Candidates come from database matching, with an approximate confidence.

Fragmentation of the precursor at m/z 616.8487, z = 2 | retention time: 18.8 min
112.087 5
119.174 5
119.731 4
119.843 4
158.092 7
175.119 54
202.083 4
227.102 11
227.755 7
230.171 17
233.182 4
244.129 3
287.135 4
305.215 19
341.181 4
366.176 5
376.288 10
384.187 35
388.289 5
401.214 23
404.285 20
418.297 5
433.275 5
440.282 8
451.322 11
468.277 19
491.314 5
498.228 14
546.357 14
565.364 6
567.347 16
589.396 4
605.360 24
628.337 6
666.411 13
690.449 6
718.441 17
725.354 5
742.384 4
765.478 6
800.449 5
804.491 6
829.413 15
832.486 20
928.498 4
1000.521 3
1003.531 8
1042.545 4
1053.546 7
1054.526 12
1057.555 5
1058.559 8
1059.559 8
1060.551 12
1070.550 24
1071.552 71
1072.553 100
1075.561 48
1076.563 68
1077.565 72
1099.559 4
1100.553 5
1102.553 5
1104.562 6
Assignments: 175.119 = y1 +R, 401.214 = y3 +PE, 628.337 = y5 +LN, 742.384 = y6 +N, 829.413 = y7 +S, 404.285 = b1 +[+304.2071]-V, 491.314 = b2 +S, 605.360 = b3 +N, 718.441 = b4 +L, 832.486 = b5 +N, 158.092 = y1-NH3, 287.135 = y2-NH3, 384.187 = y3-NH3, 498.228 = y4-NH3, 725.354 = y6-NH3, 376.288 = a1, 690.449 = a4, 804.491 = a5, 112.087 = immonium R-NH3, 305.215 = whole tag
Assignment: [+304.2071]-VSNLNPER (confidence 99%)
Modifications: a TMTpro tag on the N-terminus
Elemental formula: C46[13C]7H90N14[15N]2O17
Monoisotopic mass: 1231.6845 Da
Share of listed intensity explained: 31%
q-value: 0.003
Source protein: Polypyrimidine tract-binding protein 1 (PTBP1, P26599)
Taxon: Homo sapiens
Observed mass: 1231.683 Da
Specificity: one end was not made by the enzyme
Residues the ladder does not order: P6-E7

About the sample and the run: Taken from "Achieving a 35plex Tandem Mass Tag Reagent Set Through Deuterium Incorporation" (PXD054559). The sample was obtained from Homo sapiens. Sample conditions: material: cells. Peptides were produced with trypsin as the protease. Fragmentation used: HCD.